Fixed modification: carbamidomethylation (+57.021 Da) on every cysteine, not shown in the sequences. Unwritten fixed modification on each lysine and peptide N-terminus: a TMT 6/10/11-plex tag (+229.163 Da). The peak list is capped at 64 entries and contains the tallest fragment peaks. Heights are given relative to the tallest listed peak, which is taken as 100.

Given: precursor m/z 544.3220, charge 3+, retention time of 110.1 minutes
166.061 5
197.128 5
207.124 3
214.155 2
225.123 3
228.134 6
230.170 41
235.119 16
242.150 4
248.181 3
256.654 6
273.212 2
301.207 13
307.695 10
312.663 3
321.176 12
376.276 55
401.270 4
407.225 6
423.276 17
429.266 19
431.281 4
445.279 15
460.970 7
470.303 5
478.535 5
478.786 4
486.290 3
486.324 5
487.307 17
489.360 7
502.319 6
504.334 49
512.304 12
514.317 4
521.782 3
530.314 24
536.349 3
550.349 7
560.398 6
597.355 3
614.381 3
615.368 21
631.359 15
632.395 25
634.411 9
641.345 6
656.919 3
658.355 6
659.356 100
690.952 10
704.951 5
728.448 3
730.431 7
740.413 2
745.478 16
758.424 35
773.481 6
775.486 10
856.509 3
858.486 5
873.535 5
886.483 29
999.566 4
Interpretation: AQTEVQLQQK
Assignment confidence: 99%
Calculated mass: 1629.9456 Da | Precursor error: -0.9 ppm | Explained intensity: 72% | Backbone bonds with an ion: 9 of 9 | From protein: Golgin subfamily B member 1 (GOLGB1, Q14789) | Protein positions: 2268-2277 | Species: Homo sapiens | Stretches of unproven order: none
Peak identities: internal QL-CO at 214.155; internal VQ at 228.134; cleaved tag at 230.170; internal QL at 242.150; a1 at 273.212; b1 at 301.207; y1 at 376.276; a2 at 401.270; b2 at 429.266; y2-H2O at 486.324; y2-NH3 at 487.307; a3 at 502.319; y2 at 504.334; b3-H2O at 512.304; b3 at 530.314; y3-H2O at 614.381; y3-NH3 at 615.368; a4 at 631.359; y3 at 632.395; b4-H2O at 641.345; b4 at 659.356; y4-NH3 at 728.448; a5 at 730.431; b5-H2O at 740.413; y4 at 745.478; b5 at 758.424; y5-NH3 at 856.509; a6 at 858.486; y5 at 873.535; b6 at 886.483; b7 at 999.566

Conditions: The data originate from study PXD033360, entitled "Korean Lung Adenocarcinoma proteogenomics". Taxon: Homo sapiens. Enzyme used for proteolysis: trypsin. Spectra were recorded on Q Exactive using HCD fragmentation.